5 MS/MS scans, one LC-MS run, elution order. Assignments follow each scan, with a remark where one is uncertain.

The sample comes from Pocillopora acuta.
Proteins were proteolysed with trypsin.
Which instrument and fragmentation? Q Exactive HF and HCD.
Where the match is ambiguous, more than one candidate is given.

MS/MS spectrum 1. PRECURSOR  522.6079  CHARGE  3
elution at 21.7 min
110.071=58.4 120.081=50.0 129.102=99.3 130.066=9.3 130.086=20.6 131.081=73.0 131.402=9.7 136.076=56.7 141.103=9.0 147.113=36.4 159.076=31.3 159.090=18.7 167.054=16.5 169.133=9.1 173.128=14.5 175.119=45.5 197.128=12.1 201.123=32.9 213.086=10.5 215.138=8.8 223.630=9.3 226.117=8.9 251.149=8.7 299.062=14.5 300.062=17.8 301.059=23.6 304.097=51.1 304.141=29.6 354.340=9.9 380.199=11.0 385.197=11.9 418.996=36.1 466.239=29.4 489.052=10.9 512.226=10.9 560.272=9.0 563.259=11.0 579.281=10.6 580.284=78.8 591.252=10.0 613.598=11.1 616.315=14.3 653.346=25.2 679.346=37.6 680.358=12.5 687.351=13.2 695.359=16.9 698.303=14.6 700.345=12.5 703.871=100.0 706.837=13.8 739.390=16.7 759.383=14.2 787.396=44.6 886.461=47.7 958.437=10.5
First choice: SATLREEVVNYQR via the M+1 peak
Confidence: very high
Calculated mass: 1563.8005 Da; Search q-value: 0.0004; Precursor neutral mass: 1564.802 Da (M+1 peak)
Peak annotations:
110.071=58.4[n/a] 120.081=50.0[n/a] 129.102=99.3[n/a] 130.066=9.3[n/a] 130.086=20.6[n/a] 131.081=73.0[a2] 131.402=9.7[n/a] 136.076=56.7[Y immonium] 141.103=9.0[n/a] 147.113=36.4[n/a] 159.076=31.3[b2] 159.090=18.7[n/a] 167.054=16.5[n/a] 169.133=9.1[n/a] 173.128=14.5[n/a] 175.119=45.5[y1] 197.128=12.1[internal TL-H2O] 201.123=32.9[n/a] 213.086=10.5[n/a] 215.138=8.8[internal TL] 223.630=9.3[n/a] 226.117=8.9[n/a] 251.149=8.7[n/a] 299.062=14.5[n/a] 300.062=17.8[n/a] 301.059=23.6[n/a] 304.097=51.1[n/a] 304.141=29.6[n/a] 354.340=9.9[n/a] 380.199=11.0[n/a] 385.197=11.9[b7-H2O²⁺] 418.996=36.1[n/a] 466.239=29.4[y3] 489.052=10.9[n/a] 512.226=10.9[n/a] 560.272=9.0[n/a] 563.259=11.0[y4-NH3] 579.281=10.6[n/a] 580.284=78.8[y4] 591.252=10.0[n/a] 613.598=11.1[n/a] 616.315=14.3[n/a] 653.346=25.2[y10²⁺] 679.346=37.6[y5] 680.358=12.5[n/a] 687.351=13.2[n/a] 695.359=16.9[y11-NH3²⁺] 698.303=14.6[n/a] 700.345=12.5[n/a] 703.871=100.0[y11²⁺] 706.837=13.8[n/a] 739.390=16.7[y12²⁺] 759.383=14.2[n/a] 787.396=44.6[b7] 886.461=47.7[b8] 958.437=10.5[n/a]

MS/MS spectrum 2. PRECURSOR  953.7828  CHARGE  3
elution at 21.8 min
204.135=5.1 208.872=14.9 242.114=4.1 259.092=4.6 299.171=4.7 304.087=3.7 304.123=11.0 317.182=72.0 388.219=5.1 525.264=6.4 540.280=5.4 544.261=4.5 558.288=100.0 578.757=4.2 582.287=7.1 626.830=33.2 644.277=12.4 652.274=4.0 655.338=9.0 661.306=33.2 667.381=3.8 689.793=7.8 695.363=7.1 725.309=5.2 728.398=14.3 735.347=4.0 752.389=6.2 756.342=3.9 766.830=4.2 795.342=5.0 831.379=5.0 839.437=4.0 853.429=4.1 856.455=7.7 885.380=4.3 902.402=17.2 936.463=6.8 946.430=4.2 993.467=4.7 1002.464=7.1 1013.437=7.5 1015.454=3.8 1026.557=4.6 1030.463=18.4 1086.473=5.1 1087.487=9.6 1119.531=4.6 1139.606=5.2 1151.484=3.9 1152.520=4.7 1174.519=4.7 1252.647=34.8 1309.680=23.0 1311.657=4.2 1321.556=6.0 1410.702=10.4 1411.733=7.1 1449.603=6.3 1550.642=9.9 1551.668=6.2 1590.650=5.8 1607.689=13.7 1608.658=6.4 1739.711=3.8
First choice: QGFRGDP[+15.9949]GAQGSM[+15.9949]GATGP[+15.9949]P[+15.9949]GIQGLP[+15.9949]GAP[+15.9949]GK
Confidence: moderate
Precursor neutral mass: 2858.327 Da
Peak annotations:
204.135=5.1[y2] 208.872=14.9[n/a] 242.114=4.1[internal P[+15.9949]GA] 259.092=4.6[n/a] 299.171=4.7[y3-H2O] 304.087=3.7[n/a] 304.123=11.0[n/a] 317.182=72.0[y3] 388.219=5.1[y4] 525.264=6.4[internal P[+15.9949]P[+15.9949]GIQ] 540.280=5.4[n/a] 544.261=4.5[n/a] 558.288=100.0[y6] 578.757=4.2[b12-H2O²⁺] 582.287=7.1[internal P[+15.9949]P[+15.9949]GIQG] 626.830=33.2[y13²⁺] 644.277=12.4[b6-NH3] 652.274=4.0[b13-H2O²⁺] 655.338=9.0[y14²⁺] 661.306=33.2[b6] 667.381=3.8[n/a] 689.793=7.8[b14²⁺] 695.363=7.1[n/a] 725.309=5.2[b15²⁺] 728.398=14.3[y8] 735.347=4.0[n/a] 752.389=6.2[n/a] 756.342=3.9[b7-H2O] 766.830=4.2[b16-H2O²⁺] 795.342=5.0[b17-H2O²⁺] 831.379=5.0[b8] 839.437=4.0[y9-NH3] 853.429=4.1[n/a] 856.455=7.7[y9] 885.380=4.3[b9-NH3] 902.402=17.2[b9] 936.463=6.8[n/a] 946.430=4.2[n/a] 993.467=4.7[n/a] 1002.464=7.1[b21²⁺] 1013.437=7.5[b10-NH3] 1015.454=3.8[n/a] 1026.557=4.6[y11] 1030.463=18.4[b10] 1086.473=5.1[b23-NH3²⁺] 1087.487=9.6[b11] 1119.531=4.6[n/a] 1139.606=5.2[y12] 1151.484=3.9[n/a] 1152.520=4.7[n/a] 1174.519=4.7[b12] 1252.647=34.8[y13] 1309.680=23.0[y14] 1311.657=4.2[n/a] 1321.556=6.0[b13] 1410.702=10.4[y15] 1411.733=7.1[n/a] 1449.603=6.3[b15] 1550.642=9.9[b16] 1551.668=6.2[n/a] 1590.650=5.8[b17-NH3] 1607.689=13.7[b17] 1608.658=6.4[n/a] 1739.711=3.8[n/a]

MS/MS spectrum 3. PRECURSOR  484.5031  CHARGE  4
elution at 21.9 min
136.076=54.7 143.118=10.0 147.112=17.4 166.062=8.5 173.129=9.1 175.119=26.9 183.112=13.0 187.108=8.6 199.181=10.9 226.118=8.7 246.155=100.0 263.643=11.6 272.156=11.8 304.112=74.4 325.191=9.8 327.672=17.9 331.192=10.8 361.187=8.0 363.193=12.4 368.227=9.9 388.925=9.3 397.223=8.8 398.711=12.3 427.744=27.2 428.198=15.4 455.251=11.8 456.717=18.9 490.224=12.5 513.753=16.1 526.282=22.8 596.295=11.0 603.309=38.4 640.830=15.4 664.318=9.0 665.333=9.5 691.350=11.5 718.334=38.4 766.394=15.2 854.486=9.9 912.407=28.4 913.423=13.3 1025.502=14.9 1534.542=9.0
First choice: KLM[+15.9949]HQAAILGHDLEDAR via the M+1 peak
Confidence: very high
Calculated mass: 1932.9840 Da; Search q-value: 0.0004; Precursor neutral mass: 1933.983 Da (M+1 peak)
Peak annotations:
136.076=54.7[n/a] 143.118=10.0[n/a] 147.112=17.4[n/a] 166.062=8.5[n/a] 173.129=9.1[n/a] 175.119=26.9[y1] 183.112=13.0[n/a] 187.108=8.6[n/a] 199.181=10.9[n/a] 226.118=8.7[n/a] 246.155=100.0[y2] 263.643=11.6[b4²⁺] 272.156=11.8[n/a] 304.112=74.4[n/a] 325.191=9.8[n/a] 327.672=17.9[b5²⁺] 331.192=10.8[n/a] 361.187=8.0[y3] 363.193=12.4[b6²⁺] 368.227=9.9[n/a] 388.925=9.3[n/a] 397.223=8.8[n/a] 398.711=12.3[b7²⁺] 427.744=27.2[n/a] 428.198=15.4[y7²⁺] 455.251=11.8[b8²⁺] 456.717=18.9[y8²⁺] 490.224=12.5[y4] 513.753=16.1[n/a] 526.282=22.8[b4] 596.295=11.0[n/a] 603.309=38.4[y5] 640.830=15.4[y12²⁺] 664.318=9.0[n/a] 665.333=9.5[n/a] 691.350=11.5[n/a] 718.334=38.4[y6] 766.394=15.2[n/a] 854.486=9.9[n/a] 912.407=28.4[y8] 913.423=13.3[n/a] 1025.502=14.9[y9] 1534.542=9.0[n/a]

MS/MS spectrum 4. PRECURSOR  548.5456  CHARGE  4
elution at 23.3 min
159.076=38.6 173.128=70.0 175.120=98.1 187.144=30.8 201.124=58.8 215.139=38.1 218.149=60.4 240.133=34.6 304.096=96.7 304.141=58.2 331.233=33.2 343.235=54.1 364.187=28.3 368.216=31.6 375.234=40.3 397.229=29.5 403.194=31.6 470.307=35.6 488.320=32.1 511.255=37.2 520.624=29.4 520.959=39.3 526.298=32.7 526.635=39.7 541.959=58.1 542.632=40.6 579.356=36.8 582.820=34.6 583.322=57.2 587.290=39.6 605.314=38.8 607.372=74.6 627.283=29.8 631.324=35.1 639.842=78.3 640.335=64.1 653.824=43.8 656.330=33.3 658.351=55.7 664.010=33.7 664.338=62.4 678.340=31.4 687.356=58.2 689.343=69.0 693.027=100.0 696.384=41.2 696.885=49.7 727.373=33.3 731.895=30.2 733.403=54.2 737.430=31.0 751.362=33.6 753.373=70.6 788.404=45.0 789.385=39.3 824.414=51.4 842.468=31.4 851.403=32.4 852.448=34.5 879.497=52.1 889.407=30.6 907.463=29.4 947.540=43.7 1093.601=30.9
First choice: QQLGTQAALNADVAAHEKPVK via the M+2 peak
Confidence: moderate
Alternative assignments: QQLGTQAALN[+0.9840]ADVAAHEKPVK via the M+1 peak [very low]
A deamidated peptide is hard to tell from a heavier isotope of the unmodified one.
Precursor neutral mass: 2190.153 Da (M+2 peak)
Peak annotations (first sequence):
159.076=38.6[n/a] 173.128=70.0[n/a] 175.120=98.1[n/a] 187.144=30.8[n/a] 201.124=58.8[n/a] 215.139=38.1[n/a] 218.149=60.4[n/a] 240.133=34.6[n/a] 304.096=96.7[n/a] 304.141=58.2[n/a] 331.233=33.2[n/a] 343.235=54.1[y3] 364.187=28.3[n/a] 368.216=31.6[n/a] 375.234=40.3[n/a] 397.229=29.5[n/a] 403.194=31.6[n/a] 470.307=35.6[n/a] 488.320=32.1[n/a] 511.255=37.2[b5-NH3] 520.624=29.4[n/a] 520.959=39.3[n/a] 526.298=32.7[n/a] 526.635=39.7[n/a] 541.959=58.1[n/a] 542.632=40.6[n/a] 579.356=36.8[n/a] 582.820=34.6[y11²⁺] 583.322=57.2[y11²⁺ isotope] 587.290=39.6[n/a] 605.314=38.8[n/a] 607.372=74.6[n/a] 627.283=29.8[n/a] 631.324=35.1[y12-NH3²⁺] 639.842=78.3[y12²⁺] 640.335=64.1[n/a] 653.824=43.8[n/a] 656.330=33.3[b6] 658.351=55.7[n/a] 664.010=33.7[n/a] 664.338=62.4[n/a] 678.340=31.4[n/a] 687.356=58.2[n/a] 689.343=69.0[n/a] 693.027=100.0[n/a] 696.384=41.2[y13²⁺] 696.885=49.7[y13²⁺ isotope] 727.373=33.3[b7] 731.895=30.2[y14²⁺] 733.403=54.2[n/a] 737.430=31.0[y6] 751.362=33.6[n/a] 753.373=70.6[n/a] 788.404=45.0[n/a] 789.385=39.3[n/a] 824.414=51.4[n/a] 842.468=31.4[n/a] 851.403=32.4[b17-NH3²⁺] 852.448=34.5[n/a] 879.497=52.1[y8] 889.407=30.6[n/a] 907.463=29.4[n/a] 947.540=43.7[n/a] 1093.601=30.9[y10]

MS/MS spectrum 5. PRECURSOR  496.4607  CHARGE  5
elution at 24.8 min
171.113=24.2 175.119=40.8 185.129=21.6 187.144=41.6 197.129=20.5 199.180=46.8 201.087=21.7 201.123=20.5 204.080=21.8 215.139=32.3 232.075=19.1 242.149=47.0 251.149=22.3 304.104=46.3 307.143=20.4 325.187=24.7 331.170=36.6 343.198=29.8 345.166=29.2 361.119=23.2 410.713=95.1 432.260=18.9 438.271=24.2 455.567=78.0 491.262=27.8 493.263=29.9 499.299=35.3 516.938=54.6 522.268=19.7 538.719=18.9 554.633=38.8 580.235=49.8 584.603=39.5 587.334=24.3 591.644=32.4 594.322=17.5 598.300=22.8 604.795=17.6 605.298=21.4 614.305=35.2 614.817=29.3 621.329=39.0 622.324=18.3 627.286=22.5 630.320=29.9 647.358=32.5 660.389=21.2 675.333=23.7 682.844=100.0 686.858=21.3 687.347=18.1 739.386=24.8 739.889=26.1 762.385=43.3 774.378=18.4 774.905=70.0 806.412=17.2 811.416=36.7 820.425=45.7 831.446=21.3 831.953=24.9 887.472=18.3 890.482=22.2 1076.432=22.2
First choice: LQTLC[+57.0215]AEIAIHEAHKDAIC[+57.0215]KR via the M+1 peak
Confidence: very high
Calculated mass: 2476.2679 Da; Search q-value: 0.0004; Precursor neutral mass: 2477.267 Da (M+1 peak)
Peak annotations:
171.113=24.2[n/a] 175.119=40.8[y1] 185.129=21.6[n/a] 187.144=41.6[n/a] 197.129=20.5[n/a] 199.180=46.8[n/a] 201.087=21.7[n/a] 201.123=20.5[n/a] 204.080=21.8[n/a] 215.139=32.3[n/a] 232.075=19.1[n/a] 242.149=47.0[b2] 251.149=22.3[n/a] 304.104=46.3[n/a] 307.143=20.4[n/a] 325.187=24.7[b3-H2O] 331.170=36.6[n/a] 343.198=29.8[b3] 345.166=29.2[n/a] 361.119=23.2[internal C[+57.0215]AE] 410.713=95.1[n/a] 432.260=18.9[n/a] 438.271=24.2[b4-H2O] 455.567=78.0[y11³⁺] 491.262=27.8[n/a] 493.263=29.9[y12³⁺] 499.299=35.3[n/a] 516.938=54.6[y13³⁺] 522.268=19.7[n/a] 538.719=18.9[n/a] 554.633=38.8[y14³⁺] 580.235=49.8[n/a] 584.603=39.5[n/a] 587.334=24.3[n/a] 591.644=32.4[n/a] 594.322=17.5[n/a] 598.300=22.8[b5-H2O] 604.795=17.6[n/a] 605.298=21.4[n/a] 614.305=35.2[y10²⁺] 614.817=29.3[n/a] 621.329=39.0[y16³⁺] 622.324=18.3[n/a] 627.286=22.5[n/a] 630.320=29.9[n/a] 647.358=32.5[y5] 660.389=21.2[n/a] 675.333=23.7[n/a] 682.844=100.0[y11²⁺] 686.858=21.3[n/a] 687.347=18.1[b6] 739.386=24.8[y12²⁺] 739.889=26.1[y12²⁺ isotope] 762.385=43.3[y6] 774.378=18.4[n/a] 774.905=70.0[y13²⁺] 806.412=17.2[n/a] 811.416=36.7[n/a] 820.425=45.7[n/a] 831.446=21.3[y14²⁺] 831.953=24.9[y14²⁺ isotope] 887.472=18.3[y15-NH3²⁺] 890.482=22.2[y7] 1076.432=22.2[n/a]